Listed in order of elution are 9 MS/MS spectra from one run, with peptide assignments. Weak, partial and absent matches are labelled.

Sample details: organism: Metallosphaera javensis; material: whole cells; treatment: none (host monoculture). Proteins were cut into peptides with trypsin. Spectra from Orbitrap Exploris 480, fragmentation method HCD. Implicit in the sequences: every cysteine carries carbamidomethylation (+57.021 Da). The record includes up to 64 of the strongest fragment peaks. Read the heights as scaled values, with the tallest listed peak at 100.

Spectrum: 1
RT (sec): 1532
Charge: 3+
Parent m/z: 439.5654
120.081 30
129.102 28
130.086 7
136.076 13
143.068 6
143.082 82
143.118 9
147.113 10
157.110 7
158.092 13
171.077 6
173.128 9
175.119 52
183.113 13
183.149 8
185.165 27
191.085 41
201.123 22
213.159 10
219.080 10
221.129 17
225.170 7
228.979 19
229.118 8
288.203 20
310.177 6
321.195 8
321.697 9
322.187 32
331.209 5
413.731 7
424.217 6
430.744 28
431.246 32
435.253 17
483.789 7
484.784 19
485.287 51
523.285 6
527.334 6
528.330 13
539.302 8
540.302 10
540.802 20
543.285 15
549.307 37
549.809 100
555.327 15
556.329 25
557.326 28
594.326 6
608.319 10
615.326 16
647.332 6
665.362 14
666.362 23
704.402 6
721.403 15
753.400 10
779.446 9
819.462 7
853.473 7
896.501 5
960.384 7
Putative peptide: SMEVVERPNVR selected as M+1 99%
Order not fixed by the main ion series: S1-M2, V5-E6, P8-V10
Marked peaks: 175.119: y1, 485.287: y4, 321.195: y5²⁺, 435.253: y7²⁺, 484.784: y8²⁺, 549.307: y9²⁺, 219.080: b2, 157.110: y1-H2O, 158.092: y1-NH3, 753.400: y6-NH3, 540.302: y9-H2O²⁺, 191.085: a2, 321.697: y5²⁺ isotope, 540.802: y9-H2O²⁺ isotope, 549.809: y9²⁺ isotope

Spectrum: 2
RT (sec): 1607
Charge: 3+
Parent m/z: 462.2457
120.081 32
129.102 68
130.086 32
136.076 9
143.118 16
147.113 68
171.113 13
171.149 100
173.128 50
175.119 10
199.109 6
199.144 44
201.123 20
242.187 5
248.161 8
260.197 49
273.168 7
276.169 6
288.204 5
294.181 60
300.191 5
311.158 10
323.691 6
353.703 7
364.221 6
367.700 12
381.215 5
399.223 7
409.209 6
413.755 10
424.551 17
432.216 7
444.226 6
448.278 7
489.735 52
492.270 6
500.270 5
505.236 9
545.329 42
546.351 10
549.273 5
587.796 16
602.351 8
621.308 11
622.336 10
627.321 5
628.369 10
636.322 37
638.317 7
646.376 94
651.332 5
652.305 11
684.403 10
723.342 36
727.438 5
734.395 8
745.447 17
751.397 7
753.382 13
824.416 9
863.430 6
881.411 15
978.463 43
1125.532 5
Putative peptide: no confident match

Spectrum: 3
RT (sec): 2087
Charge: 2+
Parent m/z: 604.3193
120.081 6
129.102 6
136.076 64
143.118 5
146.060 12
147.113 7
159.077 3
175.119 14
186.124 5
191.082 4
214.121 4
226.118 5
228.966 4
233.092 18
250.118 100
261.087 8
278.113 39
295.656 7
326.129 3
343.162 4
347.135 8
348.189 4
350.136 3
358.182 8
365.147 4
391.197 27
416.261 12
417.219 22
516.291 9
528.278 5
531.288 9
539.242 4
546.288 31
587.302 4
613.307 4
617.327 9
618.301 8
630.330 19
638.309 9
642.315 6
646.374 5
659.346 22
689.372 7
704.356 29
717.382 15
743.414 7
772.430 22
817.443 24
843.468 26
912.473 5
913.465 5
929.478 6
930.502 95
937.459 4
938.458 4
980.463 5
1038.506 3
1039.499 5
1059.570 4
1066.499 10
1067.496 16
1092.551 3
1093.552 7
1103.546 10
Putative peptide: NYLISAPTGSGK 99%
Mass error: -0.3 ppm
Order not fixed by the main ion series: N1-Y2, P7-T8, G9-G11
Marked peaks: 147.113: y1, 348.189: y4, 546.288: y6, 617.327: y7, 704.356: y8, 817.443: y9, 278.113: b2, 391.197: b3, 129.102: y1-H2O, 186.124: y2-H2O, 528.278: y6-H2O, 261.087: b2-NH3, 250.118: a2, 159.077: int(SA), 343.162: int(PTGS), 136.076: imm. Y

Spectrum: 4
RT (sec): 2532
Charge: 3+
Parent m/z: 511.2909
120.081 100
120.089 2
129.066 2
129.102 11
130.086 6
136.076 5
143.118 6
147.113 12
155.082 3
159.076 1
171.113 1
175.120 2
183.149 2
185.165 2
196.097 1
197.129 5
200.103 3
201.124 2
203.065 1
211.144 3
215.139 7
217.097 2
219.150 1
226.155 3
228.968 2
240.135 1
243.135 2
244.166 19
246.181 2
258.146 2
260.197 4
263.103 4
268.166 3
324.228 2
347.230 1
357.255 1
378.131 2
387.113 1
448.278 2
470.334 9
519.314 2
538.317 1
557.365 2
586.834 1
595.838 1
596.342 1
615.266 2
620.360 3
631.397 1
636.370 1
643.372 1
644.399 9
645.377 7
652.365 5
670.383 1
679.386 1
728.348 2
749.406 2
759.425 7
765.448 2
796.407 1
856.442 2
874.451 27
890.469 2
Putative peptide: EIVDK(me)ALETATTVK 75%; else EIVD(me)KALETATTVK 10%
Positional isomers that this scan does not fully resolve.
Marked peaks, taking the likeliest candidate: 147.113: y1, 246.181: y2, 347.230: y3, 448.278: y4, 519.314: y5, 620.360: y6, 749.406: y7, 538.317: y10²⁺, 595.838: y11²⁺, 645.377: y12²⁺, 243.135: b2, 670.383: b6, 129.102: y1-H2O, 130.086: y1-NH3, 586.834: y11-H2O²⁺, 636.370: y12-H2O²⁺, 652.365: b6-H2O, 765.448: b7-H2O, 215.139: a2, 596.342: y11²⁺ isotope

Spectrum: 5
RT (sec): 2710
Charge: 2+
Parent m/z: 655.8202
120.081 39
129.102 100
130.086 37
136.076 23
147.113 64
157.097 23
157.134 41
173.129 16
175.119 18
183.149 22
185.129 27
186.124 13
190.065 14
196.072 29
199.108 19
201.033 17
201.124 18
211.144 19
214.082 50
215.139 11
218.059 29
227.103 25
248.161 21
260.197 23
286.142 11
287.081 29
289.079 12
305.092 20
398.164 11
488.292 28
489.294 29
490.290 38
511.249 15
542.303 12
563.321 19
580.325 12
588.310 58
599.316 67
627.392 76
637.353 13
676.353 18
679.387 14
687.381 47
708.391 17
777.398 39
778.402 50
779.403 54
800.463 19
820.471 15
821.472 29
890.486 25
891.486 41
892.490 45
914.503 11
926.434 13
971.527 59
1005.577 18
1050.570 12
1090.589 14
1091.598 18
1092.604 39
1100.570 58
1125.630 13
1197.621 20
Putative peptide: GVEVM(ox)DLTTAMK 80%
Marked peaks: 147.113: y1, 779.403: y7, 926.434: y8, 157.097: b2, 286.142: b3, 130.086: y1-NH3, 129.102: a2

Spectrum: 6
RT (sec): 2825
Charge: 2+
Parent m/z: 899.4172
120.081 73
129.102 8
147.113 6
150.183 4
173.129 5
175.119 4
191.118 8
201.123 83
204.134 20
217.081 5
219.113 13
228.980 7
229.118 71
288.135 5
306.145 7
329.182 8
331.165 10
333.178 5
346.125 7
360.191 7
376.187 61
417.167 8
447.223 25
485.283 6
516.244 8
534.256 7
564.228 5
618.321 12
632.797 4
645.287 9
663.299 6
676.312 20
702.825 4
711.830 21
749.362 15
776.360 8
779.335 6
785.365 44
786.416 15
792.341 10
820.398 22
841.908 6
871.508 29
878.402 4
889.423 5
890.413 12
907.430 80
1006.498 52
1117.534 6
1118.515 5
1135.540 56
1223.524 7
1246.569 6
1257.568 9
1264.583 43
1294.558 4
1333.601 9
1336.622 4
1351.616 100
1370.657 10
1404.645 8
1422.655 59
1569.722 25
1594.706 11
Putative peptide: unidentified

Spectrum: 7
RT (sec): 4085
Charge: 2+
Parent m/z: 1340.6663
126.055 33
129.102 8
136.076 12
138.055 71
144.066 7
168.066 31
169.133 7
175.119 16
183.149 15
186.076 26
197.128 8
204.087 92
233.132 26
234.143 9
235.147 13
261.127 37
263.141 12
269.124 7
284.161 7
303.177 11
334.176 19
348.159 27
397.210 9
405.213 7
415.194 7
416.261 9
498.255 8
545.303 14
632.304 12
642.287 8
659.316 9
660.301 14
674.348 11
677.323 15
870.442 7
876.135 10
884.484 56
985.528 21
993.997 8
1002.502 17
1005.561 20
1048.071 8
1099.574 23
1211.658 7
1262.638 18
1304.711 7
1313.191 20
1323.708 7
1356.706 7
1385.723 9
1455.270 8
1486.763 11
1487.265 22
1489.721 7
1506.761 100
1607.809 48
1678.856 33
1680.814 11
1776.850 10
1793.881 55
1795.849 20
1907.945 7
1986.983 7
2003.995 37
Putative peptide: not identified

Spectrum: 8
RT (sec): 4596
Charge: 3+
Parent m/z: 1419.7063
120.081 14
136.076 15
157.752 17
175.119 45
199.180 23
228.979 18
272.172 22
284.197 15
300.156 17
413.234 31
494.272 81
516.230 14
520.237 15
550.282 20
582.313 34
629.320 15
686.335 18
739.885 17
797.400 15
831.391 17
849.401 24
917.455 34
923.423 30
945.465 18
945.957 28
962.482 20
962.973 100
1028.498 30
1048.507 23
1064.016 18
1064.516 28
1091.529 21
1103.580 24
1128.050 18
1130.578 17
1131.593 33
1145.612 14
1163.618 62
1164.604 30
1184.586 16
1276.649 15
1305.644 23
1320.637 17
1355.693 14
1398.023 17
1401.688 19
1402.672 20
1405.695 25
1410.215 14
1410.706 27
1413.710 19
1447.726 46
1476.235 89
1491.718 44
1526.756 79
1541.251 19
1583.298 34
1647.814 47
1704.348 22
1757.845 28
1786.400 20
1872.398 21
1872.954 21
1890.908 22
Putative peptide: LGIETGDYIELTGPSGTALLQAMPAYDISDGEIRVDGYVR selected as M+1 99%
Order not fixed by the main ion series: L1-I3, E4-D7, P14-S15, G16-T17, A18-L19, P24-Y26, I28-D30, G31-D36, G37-V39
Marked peaks: 175.119: y1, 494.272: y4, 1163.618: y10, 582.313: y10²⁺, 739.885: y13²⁺, 797.400: y14²⁺, 962.973: y17²⁺, 1028.498: y18²⁺, 1064.016: y19²⁺, 1128.050: y20²⁺, 1184.586: y21²⁺, 1276.649: y23²⁺, 1355.693: y25²⁺, 1447.726: y27²⁺, 1476.235: y28²⁺, 1526.756: y29²⁺, 1583.298: y30²⁺, 1647.814: y31²⁺, 1704.348: y32²⁺, 284.197: b3, 686.335: b7, 849.401: b8, 962.482: b9, 1091.529: b10, 1305.644: b12, 1145.612: y10-H2O, 831.391: b8-H2O, 1757.845: b18-H2O, 1413.710: p-NH3³⁺, 300.156: int(GIE), 136.076: imm. Y, 1064.516: y19²⁺ isotope

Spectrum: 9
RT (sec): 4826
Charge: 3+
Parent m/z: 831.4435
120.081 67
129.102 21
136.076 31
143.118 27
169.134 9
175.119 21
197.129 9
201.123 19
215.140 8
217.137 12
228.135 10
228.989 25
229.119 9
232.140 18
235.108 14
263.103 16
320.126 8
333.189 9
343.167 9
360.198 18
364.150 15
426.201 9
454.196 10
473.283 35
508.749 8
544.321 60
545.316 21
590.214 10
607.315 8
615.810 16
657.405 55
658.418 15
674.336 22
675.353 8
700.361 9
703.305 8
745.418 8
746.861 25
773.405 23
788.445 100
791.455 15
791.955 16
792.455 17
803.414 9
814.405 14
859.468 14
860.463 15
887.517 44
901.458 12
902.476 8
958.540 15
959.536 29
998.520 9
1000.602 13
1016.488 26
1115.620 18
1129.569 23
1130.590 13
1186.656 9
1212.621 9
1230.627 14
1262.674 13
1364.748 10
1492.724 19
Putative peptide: K(me)NSSLEVEDLTFDLVMIALQGR 55%; else KNSSLE(me)VEDLTFDLVMIALQGR 15%; else KNSSLEVE(me)DLTFDLVMIALQGR 15%
Positional isomers that this scan does not fully resolve.
Marked peaks, taking the likeliest candidate: 175.119: y1, 232.140: y2, 360.198: y3, 473.283: y4, 544.321: y5, 657.405: y6, 788.445: y7, 887.517: y8, 1000.602: y9, 1115.620: y10, 1262.674: y11, 901.458: b8, 1016.488: b9, 508.749: b9²⁺, 1129.569: b10, 1230.627: b11, 615.810: b11²⁺, 1492.724: b13, 746.861: b13²⁺, 803.414: b14²⁺, 343.167: y3-NH3, 120.081: b2-H2O²⁺, 1212.621: b11-H2O, 197.129: int(LT-H2O), 201.123: int(SL), 215.140: int(LT), 229.119: int(EV), 235.108: int(FD-CO), 263.103: int(FD), 364.150: int(TFD)